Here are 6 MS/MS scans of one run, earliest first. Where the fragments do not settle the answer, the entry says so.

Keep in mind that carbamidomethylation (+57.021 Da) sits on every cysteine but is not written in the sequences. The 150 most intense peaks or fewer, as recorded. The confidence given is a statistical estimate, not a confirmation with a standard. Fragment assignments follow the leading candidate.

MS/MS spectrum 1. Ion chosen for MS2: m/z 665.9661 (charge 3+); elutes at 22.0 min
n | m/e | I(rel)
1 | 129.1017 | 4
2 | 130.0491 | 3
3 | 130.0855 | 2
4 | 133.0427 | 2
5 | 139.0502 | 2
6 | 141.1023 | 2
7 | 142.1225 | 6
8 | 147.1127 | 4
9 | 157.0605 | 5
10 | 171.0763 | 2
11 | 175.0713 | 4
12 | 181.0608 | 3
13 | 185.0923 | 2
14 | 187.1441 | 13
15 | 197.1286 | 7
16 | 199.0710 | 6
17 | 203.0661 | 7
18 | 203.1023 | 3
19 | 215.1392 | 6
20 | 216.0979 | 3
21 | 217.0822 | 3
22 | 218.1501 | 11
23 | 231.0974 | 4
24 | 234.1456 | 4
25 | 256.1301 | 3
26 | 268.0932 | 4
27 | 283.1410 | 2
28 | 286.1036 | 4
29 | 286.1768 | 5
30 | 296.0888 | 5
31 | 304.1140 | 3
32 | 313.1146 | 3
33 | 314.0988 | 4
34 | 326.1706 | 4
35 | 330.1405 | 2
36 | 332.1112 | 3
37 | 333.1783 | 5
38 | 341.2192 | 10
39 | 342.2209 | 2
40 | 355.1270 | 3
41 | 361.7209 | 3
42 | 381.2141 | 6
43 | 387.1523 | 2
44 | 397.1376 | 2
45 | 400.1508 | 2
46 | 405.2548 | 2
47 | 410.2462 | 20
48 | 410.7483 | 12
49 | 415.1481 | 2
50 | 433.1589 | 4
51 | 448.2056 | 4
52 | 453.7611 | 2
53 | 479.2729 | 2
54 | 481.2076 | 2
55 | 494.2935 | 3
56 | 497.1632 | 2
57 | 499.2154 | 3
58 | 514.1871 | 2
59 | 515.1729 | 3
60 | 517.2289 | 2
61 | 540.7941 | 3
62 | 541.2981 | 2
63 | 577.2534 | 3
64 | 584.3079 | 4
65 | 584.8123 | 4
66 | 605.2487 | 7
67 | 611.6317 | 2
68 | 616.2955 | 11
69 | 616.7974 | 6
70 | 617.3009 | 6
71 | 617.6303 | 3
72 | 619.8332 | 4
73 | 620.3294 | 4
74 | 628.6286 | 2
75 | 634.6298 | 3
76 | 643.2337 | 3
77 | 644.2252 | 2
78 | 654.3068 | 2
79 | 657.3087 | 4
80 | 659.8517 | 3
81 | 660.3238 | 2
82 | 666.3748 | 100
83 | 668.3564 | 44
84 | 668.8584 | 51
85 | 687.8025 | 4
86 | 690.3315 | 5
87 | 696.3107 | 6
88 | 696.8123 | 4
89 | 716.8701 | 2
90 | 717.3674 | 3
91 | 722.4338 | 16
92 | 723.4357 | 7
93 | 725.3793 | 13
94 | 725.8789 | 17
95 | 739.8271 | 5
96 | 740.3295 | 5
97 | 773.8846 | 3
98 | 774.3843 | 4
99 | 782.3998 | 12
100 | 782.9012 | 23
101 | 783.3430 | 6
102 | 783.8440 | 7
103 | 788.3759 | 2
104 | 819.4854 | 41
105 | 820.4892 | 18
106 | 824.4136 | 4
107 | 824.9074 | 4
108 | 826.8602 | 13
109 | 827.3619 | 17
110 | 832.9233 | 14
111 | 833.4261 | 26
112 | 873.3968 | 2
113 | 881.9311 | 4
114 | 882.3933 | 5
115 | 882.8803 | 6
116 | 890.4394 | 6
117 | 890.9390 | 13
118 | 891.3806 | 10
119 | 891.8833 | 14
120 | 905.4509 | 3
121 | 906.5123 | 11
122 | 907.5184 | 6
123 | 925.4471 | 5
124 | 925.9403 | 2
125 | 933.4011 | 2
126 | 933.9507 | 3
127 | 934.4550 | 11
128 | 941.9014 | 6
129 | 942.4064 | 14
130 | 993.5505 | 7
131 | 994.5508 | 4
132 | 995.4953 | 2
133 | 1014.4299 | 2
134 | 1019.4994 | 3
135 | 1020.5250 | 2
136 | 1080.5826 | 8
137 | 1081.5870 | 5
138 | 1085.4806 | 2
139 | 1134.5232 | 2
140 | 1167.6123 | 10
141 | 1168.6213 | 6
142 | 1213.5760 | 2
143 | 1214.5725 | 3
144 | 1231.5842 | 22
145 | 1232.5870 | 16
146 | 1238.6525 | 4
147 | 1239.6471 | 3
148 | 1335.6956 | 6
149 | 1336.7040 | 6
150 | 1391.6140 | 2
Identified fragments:
1231.58	y11
827.36	y15(2+) M+1
1232.59	y11 M+1
942.41	y17(2+) M+1
891.88	y16(2+) M+1
187.14	a2
826.86	y15(2+)
616.30	y11(2+)
218.15	y2
891.38	y16(2+)
197.13	b2-H2O
783.84	y14(2+) M+1
696.31	y12(2+)
941.90	y17(2+)
616.80	y11(2+) M+1
783.34	y14(2+)
215.14	b2
617.30	y11(2+) M+2
739.83	y13(2+)
690.33	y6
740.33	y13(2+) M+1
333.18	y3
129.10	y1-H2O
147.11	y1
286.10	internal ESS-H2O
687.80	y12-NH3(2+)
448.21	y4
696.81	y12(2+) M+1
326.17	b3-H2O
1214.57	y11-H2O M+1
577.25	y5
1019.50	y9
905.45	y8
304.11	internal ESS
1134.52	y10
133.04	imm(C(cam))
130.09	y1-NH3
1213.58	y11-H2O
1391.61	y12
Candidate: ITESSSCPDNSKLEDDAK (prob. 99%)
Share of listed intensity explained: 25%
Bonds covered: 16 of 17
From protein: Tic22-like family protein (KIW84_012783, A0A9D5BIU7)

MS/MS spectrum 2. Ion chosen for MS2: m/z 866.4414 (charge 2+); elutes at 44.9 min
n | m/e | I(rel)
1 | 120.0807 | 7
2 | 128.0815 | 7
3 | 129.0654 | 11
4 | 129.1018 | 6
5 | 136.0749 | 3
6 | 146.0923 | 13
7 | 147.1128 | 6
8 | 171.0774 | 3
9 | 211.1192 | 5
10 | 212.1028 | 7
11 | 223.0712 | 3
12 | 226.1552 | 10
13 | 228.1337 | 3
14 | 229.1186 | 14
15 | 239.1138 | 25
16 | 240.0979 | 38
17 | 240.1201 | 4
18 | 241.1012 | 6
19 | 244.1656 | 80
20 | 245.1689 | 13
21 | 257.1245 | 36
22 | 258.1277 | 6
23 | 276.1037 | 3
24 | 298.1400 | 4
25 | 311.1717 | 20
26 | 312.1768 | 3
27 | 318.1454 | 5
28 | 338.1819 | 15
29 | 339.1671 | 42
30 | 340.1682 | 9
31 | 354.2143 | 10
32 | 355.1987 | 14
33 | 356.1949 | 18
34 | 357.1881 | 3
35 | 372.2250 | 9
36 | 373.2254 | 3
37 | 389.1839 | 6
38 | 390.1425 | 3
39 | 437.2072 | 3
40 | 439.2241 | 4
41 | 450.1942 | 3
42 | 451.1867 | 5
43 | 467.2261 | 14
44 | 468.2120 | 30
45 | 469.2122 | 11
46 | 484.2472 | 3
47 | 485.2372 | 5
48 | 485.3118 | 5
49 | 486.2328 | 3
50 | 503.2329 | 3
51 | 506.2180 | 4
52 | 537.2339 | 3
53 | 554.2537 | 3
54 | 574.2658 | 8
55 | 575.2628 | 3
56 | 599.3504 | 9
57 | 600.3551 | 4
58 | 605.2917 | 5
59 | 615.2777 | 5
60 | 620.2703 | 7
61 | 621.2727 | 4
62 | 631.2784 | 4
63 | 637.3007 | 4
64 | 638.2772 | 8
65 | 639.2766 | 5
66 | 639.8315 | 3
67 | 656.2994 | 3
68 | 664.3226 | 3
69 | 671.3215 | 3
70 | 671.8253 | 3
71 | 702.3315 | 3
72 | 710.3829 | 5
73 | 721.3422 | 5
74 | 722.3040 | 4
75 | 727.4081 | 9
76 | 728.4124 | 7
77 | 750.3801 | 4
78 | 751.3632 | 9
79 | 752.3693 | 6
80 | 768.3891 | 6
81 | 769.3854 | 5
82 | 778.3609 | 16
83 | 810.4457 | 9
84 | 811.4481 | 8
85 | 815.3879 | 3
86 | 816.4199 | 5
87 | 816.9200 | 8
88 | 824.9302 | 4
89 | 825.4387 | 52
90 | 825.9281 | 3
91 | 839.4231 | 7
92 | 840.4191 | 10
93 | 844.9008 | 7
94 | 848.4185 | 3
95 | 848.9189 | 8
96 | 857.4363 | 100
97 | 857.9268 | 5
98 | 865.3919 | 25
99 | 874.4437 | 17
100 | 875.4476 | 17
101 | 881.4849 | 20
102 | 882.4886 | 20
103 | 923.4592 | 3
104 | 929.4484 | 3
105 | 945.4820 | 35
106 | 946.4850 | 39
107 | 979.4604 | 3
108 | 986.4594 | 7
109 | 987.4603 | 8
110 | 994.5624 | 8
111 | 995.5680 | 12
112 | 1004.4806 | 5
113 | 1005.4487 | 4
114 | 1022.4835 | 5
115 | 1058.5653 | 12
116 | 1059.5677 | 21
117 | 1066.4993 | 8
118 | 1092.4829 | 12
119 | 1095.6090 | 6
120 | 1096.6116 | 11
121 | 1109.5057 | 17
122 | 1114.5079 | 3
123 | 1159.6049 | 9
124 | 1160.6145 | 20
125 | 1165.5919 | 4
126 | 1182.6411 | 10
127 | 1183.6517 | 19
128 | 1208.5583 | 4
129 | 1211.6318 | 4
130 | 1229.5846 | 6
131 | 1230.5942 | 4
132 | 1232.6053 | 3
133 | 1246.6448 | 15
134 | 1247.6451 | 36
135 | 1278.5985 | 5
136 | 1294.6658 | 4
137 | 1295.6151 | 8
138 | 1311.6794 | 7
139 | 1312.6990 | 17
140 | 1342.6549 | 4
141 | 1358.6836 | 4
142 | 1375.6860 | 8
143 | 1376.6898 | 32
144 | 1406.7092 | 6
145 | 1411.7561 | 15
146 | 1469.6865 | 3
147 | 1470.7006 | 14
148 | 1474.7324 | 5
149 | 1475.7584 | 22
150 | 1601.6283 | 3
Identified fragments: none made
Candidate: unidentified
Several fragments fit a peptide of similar m/z: QQVESTLAM[+15.9949]QNLQPK (2+), giving y1 147.11, y2 244.17, b2 257.12, b3 356.19, y3 372.23, b4 485.24, y4 485.31, y5 599.35, y6 727.41, b8 857.44, y7 874.44, y8 945.48, y9 1058.57, y11 1246.64, y12 1375.69

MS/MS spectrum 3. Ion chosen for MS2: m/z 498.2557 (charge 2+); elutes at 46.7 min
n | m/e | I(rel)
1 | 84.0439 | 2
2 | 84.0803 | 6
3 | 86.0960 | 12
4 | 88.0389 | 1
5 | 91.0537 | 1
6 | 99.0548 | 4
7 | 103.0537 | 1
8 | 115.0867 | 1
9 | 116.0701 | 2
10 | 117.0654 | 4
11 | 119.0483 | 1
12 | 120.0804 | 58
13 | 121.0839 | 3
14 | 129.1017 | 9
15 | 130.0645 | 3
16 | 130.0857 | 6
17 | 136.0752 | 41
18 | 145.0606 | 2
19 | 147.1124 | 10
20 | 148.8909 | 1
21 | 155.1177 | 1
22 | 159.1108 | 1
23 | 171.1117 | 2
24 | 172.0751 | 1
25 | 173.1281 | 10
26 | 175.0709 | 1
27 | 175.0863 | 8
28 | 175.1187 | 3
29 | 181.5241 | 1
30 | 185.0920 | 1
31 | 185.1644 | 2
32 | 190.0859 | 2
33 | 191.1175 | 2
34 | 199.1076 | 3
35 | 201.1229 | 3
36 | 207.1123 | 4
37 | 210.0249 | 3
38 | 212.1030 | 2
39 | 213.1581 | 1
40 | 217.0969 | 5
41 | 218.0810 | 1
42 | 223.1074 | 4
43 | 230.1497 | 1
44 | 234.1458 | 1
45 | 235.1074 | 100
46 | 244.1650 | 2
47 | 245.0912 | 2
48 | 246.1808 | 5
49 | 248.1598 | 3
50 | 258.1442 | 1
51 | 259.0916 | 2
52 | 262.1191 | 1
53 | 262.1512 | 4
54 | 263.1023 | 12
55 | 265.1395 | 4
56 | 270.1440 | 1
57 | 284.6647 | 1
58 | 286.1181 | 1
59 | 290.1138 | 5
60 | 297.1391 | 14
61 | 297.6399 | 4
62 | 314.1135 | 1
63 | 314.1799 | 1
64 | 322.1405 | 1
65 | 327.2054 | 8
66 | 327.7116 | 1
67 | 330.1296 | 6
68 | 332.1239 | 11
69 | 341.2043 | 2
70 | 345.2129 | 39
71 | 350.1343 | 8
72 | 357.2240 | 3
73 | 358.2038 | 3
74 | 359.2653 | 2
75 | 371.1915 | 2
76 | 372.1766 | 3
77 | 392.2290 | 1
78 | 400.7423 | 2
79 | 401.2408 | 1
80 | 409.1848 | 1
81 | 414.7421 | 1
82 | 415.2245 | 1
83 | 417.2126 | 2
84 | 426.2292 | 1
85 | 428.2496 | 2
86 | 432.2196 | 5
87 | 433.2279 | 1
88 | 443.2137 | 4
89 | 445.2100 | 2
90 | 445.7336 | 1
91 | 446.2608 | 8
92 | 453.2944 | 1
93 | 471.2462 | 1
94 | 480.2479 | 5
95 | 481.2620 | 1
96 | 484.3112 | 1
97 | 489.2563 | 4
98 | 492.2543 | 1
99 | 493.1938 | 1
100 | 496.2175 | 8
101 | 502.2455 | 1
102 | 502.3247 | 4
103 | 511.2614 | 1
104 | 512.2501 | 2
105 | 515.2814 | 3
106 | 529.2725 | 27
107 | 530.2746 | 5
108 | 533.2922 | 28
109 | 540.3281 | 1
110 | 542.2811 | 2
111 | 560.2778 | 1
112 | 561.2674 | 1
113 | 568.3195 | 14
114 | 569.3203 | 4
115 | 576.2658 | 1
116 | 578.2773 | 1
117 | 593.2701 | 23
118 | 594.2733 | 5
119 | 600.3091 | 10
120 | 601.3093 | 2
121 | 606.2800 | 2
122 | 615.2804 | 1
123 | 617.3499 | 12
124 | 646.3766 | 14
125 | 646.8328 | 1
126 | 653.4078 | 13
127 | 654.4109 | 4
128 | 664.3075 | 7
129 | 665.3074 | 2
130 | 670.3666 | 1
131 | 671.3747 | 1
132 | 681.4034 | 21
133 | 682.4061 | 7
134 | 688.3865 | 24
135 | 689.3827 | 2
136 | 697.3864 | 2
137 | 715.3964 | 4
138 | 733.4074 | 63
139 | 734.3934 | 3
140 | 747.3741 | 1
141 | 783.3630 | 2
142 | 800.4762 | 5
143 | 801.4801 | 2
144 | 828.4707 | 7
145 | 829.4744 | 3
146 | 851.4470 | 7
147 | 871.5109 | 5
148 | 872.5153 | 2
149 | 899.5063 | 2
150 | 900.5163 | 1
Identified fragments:
235.11	a2
733.41	y7
120.08	imm(F)
345.21	y3
533.29	y5
646.38	y6
86.10	imm(L/I)
263.10	b2
332.12	b3-H2O
147.11	y1
129.10	y1-H2O
350.13	b3
446.26	y4
327.21	y3-H2O
84.08	imm(K-NH3)
130.09	y1-NH3
715.40	y7-H2O
248.16	y2
515.28	y5-H2O
358.20	y7-H2O(2+)
199.11	internal TP
121.08	imm(F) M+1
171.11	internal TP-CO
245.09	b2-H2O
428.25	y4-H2O
445.21	b4-H2O
88.04	a1
230.15	y2-H2O
322.14	a3
258.14	y5-H2O(2+)
Candidate: DFSISTPTK (prob. 99%)
Share of listed intensity explained: 47%
Bonds covered: 7 of 8
From protein: Uncharacterized protein (KIW84_074098, A0A9D4VSV0)
Probably co-isolated: SIRPNLFAPSM[+15.9949]SR (3+), giving y1 175.12, b2 201.12, y2 262.15, b3 357.22, y3 409.18, y4 496.22, b5 568.32, y5 593.27, y6 664.31, b6 681.40, b7 828.47, b8 899.51

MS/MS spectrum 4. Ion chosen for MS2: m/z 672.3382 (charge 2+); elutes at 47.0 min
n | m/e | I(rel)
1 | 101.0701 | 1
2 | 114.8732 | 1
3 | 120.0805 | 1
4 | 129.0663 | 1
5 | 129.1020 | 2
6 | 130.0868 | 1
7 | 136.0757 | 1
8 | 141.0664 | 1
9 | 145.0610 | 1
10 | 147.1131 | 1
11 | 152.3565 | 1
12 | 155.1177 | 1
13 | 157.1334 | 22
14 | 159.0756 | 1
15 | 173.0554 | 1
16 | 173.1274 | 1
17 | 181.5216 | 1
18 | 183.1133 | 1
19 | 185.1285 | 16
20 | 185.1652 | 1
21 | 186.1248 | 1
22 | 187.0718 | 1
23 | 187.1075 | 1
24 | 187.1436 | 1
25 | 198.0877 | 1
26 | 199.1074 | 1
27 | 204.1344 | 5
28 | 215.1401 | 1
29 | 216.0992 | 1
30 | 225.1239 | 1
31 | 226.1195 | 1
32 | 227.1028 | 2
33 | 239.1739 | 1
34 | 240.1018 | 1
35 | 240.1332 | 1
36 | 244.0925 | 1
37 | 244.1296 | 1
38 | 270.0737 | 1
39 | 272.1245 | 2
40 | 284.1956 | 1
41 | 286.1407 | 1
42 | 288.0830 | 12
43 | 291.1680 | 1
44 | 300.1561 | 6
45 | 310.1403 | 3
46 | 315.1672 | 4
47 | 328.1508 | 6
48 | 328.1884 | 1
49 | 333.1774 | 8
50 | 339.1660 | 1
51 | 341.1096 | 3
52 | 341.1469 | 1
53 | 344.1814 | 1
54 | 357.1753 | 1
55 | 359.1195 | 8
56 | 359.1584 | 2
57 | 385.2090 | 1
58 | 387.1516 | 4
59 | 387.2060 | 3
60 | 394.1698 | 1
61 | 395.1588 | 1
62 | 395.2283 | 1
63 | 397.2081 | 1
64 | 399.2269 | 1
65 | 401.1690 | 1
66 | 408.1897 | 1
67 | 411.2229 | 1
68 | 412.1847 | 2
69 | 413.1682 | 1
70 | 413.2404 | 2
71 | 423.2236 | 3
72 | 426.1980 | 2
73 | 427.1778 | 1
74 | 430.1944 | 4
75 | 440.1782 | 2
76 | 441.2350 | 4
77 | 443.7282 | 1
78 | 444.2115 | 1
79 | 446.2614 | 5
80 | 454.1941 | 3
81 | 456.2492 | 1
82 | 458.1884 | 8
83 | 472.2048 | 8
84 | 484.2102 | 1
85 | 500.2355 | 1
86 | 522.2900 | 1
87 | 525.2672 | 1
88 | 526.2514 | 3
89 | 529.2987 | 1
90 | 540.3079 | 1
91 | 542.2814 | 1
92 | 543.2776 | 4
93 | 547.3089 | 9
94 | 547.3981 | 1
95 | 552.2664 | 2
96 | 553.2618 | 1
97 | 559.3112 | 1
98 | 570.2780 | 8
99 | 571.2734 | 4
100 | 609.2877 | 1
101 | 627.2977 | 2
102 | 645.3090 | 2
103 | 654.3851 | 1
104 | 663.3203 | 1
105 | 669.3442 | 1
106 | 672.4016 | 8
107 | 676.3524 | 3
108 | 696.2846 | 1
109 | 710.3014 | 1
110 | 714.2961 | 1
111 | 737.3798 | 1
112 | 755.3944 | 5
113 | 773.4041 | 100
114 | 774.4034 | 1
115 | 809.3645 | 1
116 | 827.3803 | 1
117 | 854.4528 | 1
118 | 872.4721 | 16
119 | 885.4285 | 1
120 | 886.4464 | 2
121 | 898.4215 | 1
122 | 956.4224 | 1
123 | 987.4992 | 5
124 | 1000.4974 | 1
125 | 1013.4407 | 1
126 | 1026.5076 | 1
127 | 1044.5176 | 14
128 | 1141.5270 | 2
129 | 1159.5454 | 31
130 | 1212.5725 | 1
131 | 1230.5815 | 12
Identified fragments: none made
Candidate: no peptide assigned

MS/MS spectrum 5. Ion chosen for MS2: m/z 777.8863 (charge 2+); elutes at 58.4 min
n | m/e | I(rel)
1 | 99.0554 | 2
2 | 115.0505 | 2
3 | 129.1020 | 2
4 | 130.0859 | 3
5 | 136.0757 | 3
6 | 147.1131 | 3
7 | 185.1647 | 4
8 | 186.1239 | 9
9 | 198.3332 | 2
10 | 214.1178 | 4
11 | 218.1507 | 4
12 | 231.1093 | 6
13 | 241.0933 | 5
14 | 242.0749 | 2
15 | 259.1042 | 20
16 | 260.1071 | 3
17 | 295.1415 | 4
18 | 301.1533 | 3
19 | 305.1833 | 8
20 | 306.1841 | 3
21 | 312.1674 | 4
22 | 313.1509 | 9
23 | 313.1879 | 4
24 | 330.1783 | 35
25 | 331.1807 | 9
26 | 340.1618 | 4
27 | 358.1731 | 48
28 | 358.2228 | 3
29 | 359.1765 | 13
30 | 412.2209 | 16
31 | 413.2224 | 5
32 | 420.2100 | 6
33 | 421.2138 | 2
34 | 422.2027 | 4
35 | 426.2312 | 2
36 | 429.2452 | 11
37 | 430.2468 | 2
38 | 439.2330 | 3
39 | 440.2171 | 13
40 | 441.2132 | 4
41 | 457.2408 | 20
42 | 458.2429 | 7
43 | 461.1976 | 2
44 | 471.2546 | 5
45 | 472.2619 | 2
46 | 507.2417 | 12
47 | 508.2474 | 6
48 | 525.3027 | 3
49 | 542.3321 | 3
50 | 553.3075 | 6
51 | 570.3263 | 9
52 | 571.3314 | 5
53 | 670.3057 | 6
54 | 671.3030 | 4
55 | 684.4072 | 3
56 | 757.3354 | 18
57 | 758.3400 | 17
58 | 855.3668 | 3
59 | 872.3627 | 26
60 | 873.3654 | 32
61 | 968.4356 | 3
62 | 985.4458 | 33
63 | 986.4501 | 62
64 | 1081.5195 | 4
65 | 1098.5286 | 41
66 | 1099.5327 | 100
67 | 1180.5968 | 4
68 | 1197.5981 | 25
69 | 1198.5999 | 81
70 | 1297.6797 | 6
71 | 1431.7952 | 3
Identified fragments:
358.17	b4
1098.53	y10
330.18	a4
985.45	y9
872.36	y8
1197.60	y11
259.10	b3
457.24	b5
757.34	y7
758.34	y7 M+1
440.22	b5-NH3
359.18	b4 M+1
507.24	y5
429.25	a5
186.12	internal NV-CO
331.18	a4 M+1
570.33	b6
305.18	y3
458.24	b5 M+1
231.11	a3
420.21	y4
508.25	y5 M+1
670.31	y6
241.09	b3-H2O
571.33	b6 M+1
671.30	y6 M+1
340.16	b4-H2O
313.19	internal NVV
218.15	y2
214.12	internal NV
147.11	y1
439.23	b5-H2O
301.15	internal SNV
306.18	y3 M+1
260.11	b3 M+1
130.09	y1-NH3
136.08	imm(Y)
542.33	a6
129.10	y1-H2O
421.21	y4 M+1
430.25	a5 M+1
242.07	b3-NH3
Candidate: GSNVVILDSYSDSAK (prob. 99%)
Share of listed intensity explained: 55%
Bonds covered: 12 of 14
From protein: Rhodanese domain-containing protein (KIW84_041506, A0A9D5ARN7)

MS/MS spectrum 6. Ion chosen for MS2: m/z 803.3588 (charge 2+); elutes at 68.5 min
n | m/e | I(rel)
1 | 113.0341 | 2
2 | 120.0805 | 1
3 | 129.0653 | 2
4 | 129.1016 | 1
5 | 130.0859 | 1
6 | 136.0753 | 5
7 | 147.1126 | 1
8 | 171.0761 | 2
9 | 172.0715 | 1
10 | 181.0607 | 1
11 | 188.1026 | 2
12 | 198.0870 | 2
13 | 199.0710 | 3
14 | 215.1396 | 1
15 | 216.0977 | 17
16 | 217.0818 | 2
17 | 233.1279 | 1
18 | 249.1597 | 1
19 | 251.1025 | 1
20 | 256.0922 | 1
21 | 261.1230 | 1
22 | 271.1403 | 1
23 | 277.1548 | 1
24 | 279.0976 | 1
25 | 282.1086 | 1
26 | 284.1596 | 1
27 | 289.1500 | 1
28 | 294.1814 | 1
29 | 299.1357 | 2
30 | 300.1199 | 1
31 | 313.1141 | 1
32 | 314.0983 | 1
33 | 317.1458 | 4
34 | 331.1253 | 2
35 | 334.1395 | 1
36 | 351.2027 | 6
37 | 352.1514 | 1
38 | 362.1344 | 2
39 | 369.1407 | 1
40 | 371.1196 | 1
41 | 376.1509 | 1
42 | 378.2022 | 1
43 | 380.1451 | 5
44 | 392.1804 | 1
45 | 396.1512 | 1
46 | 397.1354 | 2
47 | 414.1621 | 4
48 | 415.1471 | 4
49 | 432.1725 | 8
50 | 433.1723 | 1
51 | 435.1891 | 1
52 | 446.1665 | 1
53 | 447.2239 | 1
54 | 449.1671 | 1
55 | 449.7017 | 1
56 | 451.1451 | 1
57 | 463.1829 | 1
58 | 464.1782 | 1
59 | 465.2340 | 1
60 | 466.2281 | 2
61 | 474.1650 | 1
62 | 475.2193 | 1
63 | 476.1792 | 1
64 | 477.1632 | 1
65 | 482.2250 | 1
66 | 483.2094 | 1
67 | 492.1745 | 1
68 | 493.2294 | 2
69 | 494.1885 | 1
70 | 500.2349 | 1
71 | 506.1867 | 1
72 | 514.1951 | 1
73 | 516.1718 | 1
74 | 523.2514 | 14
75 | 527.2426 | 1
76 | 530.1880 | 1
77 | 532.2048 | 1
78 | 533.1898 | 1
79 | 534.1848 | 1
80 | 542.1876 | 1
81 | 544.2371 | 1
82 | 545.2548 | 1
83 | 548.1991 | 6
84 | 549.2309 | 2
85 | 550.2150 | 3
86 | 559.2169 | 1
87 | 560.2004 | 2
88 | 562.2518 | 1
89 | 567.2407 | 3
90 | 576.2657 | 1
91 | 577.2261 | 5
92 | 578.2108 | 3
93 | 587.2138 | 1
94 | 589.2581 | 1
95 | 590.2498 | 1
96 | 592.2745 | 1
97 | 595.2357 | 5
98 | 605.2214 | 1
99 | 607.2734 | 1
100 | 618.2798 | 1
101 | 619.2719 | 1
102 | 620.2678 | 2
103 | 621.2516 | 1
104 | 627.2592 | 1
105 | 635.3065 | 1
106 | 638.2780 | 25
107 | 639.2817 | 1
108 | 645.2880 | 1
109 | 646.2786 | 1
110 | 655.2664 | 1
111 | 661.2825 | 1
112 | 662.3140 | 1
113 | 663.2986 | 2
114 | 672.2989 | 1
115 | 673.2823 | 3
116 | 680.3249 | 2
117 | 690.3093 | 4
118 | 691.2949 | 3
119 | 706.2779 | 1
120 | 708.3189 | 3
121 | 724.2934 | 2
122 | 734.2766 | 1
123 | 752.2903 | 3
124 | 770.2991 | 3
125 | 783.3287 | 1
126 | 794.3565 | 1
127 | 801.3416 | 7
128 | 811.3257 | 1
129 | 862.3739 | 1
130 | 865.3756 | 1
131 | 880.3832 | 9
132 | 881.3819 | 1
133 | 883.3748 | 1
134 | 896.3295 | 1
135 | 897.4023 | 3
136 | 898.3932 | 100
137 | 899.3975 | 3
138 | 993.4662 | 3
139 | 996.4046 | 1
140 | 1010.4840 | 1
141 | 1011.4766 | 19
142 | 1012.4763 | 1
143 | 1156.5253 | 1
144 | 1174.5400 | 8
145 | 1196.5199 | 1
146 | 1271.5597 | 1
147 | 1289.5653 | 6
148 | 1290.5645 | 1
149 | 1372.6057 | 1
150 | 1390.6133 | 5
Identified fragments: none made
Candidate: none found
Several fragments fit a peptide of similar m/z: TNTDYLPYNGDGFK (2+), giving y1 147.11, b2 216.10, y2 294.18, b3 317.15, y3 351.20, b4 432.17, y4 466.23, y5 523.25, b5 595.24, b6 708.32

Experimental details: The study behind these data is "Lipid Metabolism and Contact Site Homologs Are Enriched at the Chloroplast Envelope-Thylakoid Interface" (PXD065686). Derived from Lathyrus oleraceus. Pea chloroplasts were lysed, and membranes were separated on discontinuous then continuous sucrose gradients. Fractions were TCA-precipitated, gel-loaded and digested in-gel with trypsin. Peptides were run by nano-LC-MS/MS on a CSH C18 column with an Orbitrap Eclipse and searched with Mascot. Experimental condition: material: chloroplast membrane fraction; extract: sucrose gradient membrane fraction, in-gel tryptic digest. Digested with trypsin. Acquisition was done on Orbitrap Eclipse.